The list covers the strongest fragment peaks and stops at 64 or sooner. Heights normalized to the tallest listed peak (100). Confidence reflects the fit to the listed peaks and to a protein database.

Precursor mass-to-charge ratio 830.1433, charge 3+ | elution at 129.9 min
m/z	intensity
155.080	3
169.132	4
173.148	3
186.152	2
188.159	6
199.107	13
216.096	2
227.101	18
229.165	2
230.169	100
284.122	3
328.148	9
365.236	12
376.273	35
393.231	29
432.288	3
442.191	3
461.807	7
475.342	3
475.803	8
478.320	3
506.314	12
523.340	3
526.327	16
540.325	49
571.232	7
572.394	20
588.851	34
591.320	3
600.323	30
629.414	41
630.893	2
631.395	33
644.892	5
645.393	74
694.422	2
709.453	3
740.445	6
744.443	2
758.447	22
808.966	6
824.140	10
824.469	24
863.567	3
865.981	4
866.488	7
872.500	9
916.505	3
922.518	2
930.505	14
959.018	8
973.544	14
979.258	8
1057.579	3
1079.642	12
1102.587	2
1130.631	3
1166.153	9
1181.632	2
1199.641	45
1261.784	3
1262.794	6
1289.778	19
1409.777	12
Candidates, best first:
  [TMT6plex]-YLK[TMT6plex]SEPIPETNEGPVK[TMT6plex] | firm
Theoretical neutral mass: 2487.4193 Da; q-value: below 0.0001; Protein match: Protein disulfide-isomerase A3 (Pdia3, P11598); Protein positions: 364-379; Protein's organism: Rattus norvegicus; Stretches of unproven order: none
Fragment matches: 376.27 y1 | 475.34 y2 | 572.39 y3 | 629.41 y4 | 872.50 y6 | 973.54 y7 | 1102.59 y8 | 1199.64 y9 | 600.32 y9^2 | 1409.78 y11 | 393.23 b1 | 506.31 b2 | 863.57 b3 | 432.29 b3^2 | 475.80 b4^2 | 1079.64 b5 | 540.33 b5^2 | 588.85 b6^2 | 1289.78 b7 | 645.39 b7^2 | 808.97 b10^2 | 865.98 b11^2 | 930.51 b12^2 | 959.02 b13^2 | 740.45 y5-18 | 1181.63 y9-18 | 591.32 y9-18^2 | 365.24 a1 | 478.32 a2 | 1261.78 a7 | 824.14 prec-18^3 | 824.47 prec-17^3 | 155.08 internal GP | 199.11 internal EP-28 | 216.10 internal TN | 227.10 internal EP | 284.12 internal EGP | 328.15 internal PET | 442.19 internal PETN | 571.23 internal PETNE | 230.17 intact tag | 866.49 b11^2 isotope

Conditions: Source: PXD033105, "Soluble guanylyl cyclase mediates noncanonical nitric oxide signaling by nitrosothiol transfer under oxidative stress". Organisms in this study: Mus musculus and Rattus norvegicus. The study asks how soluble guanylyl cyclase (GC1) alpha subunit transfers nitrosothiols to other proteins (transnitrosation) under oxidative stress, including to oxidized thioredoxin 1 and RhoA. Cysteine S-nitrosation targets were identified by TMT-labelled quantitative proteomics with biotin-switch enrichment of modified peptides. The enzyme used for digestion was trypsin. MS instrument: Q Exactive HF.